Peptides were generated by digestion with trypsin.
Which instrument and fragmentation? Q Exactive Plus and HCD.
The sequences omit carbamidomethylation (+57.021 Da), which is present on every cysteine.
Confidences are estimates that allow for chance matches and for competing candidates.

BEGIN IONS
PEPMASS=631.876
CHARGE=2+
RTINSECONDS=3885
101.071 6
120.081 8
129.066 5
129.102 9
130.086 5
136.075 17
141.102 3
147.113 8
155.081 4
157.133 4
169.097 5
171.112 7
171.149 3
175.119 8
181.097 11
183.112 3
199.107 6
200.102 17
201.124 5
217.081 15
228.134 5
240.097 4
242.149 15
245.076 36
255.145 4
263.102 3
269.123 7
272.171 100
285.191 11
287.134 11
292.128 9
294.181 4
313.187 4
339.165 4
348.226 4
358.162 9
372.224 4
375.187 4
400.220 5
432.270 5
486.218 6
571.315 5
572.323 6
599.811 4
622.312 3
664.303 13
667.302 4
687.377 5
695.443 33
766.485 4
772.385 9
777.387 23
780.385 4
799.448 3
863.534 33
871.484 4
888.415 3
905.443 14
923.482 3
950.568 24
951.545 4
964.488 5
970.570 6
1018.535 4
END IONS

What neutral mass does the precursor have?
1261.737 Da, where the mass equals 2 times (m/z − 1.00728).

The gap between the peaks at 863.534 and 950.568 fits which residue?
The match is serine (S): gap 87.034, residue mass 87.032.

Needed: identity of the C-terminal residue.
Lysine, symbol K.

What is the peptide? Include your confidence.
AGAISPAPPILQK
Assignment confidence: confident
Other contenders: none

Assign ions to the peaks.
147.113 = y1 | 695.443 = y6 | 348.226 = y6^2+ | 766.485 = y7 | 863.534 = y8 | 432.270 = y8^2+ | 950.568 = y9 | 129.066 = b2 | 200.102 = b3 | 313.187 = b4 | 400.220 = b5 | 129.102 = y1-H2O | 130.086 = y1-NH3 | 970.570 = b11-H2O | 101.071 = a2 | 285.191 = a4 | 372.224 = a5 | 242.149 = int. GAI
Looks chimeric with: DELQLNYDPR [z=2] - 175.119 = y1 | 245.076 = b2 | 272.171 = y2 | 358.162 = b3 | 486.218 = b4 | 664.303 = y5 | 777.387 = y6 | 905.443 = y7 | 1018.535 = y8